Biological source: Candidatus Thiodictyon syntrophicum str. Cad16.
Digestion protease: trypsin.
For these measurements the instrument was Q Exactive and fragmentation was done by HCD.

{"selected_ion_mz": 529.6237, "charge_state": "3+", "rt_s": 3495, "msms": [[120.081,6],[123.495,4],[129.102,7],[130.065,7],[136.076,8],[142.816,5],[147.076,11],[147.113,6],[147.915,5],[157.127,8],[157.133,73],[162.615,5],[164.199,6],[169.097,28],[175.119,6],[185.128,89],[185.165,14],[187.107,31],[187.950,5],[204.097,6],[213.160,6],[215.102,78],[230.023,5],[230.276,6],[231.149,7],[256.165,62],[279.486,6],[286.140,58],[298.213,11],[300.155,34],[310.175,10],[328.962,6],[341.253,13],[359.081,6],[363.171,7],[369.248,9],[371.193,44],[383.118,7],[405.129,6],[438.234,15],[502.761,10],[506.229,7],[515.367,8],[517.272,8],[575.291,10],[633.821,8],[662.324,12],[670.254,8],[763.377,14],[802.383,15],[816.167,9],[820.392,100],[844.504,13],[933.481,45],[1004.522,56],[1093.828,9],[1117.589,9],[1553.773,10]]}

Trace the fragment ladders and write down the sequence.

Precursor m/z 529.6237 at 3+ works out to 1585.849 Da neutral mass.

We read the y series from the C-terminus, starting from water plus a proton (19.018):
y1 147.113: +128.095 = K
y2 310.175: +163.062 = Y
y(n) 438.234: +128.059 = a gap (could be Q, or A + G, in either order)
y(n) 575.291: +137.057 = H
y(n) 662.324: +87.033 = S
y(n) 763.377: +101.053 = T
y(n) 820.392: +57.015 = G
y(n) 933.481: +113.089 = L/I
y(n) 1004.522: +71.041 = A
y(n) 1117.589: +113.067 = L/I
From the final y ion to the whole peptide (MH+): 469.27 = an open gap

b series, reading in from the N-terminus, initial value a proton (1.007):
b2 215.102: +214.095 = a gap (could be D + V, in either order)
b3 286.140: +71.038 = A

b 286.140 plus y 1117.589 differs from the neutral mass plus two protons by 184.13 = a gap (could be A + L/I, in either order)

That gives [gap 214.095]A[gap 184.13]LALGTSH[gap 128.059]YK; these steps do not settle the rest. I and L are not distinguished.

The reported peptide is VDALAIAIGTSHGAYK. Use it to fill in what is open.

VD weighs 214.095, for the gap of 214.095.
LA weighs 184.121, for the gap of 184.13.
GA weighs 128.059, for the gap of 128.059.
Total: 1585.846 Da calculated, 1585.849 Da from the precursor.

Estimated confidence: 0.99
What each peak is:
129.102: y1-18
136.076: immonium Y
147.076: y2-17^2
147.113: y1
157.133: internal-AL-28
185.128: internal-AL
187.107: a2
215.102: b2
256.165: internal-ALA
286.140: b3
298.213: internal-LAI
300.155: internal-DAL
310.175: y2
369.248: internal-ALAI
371.193: internal-DALA
438.234: y4
502.761: y10^2
575.291: y5
662.324: y6
763.377: y7
802.383: y8-18
820.392: y8
933.481: y9
1004.522: y10
1117.589: y11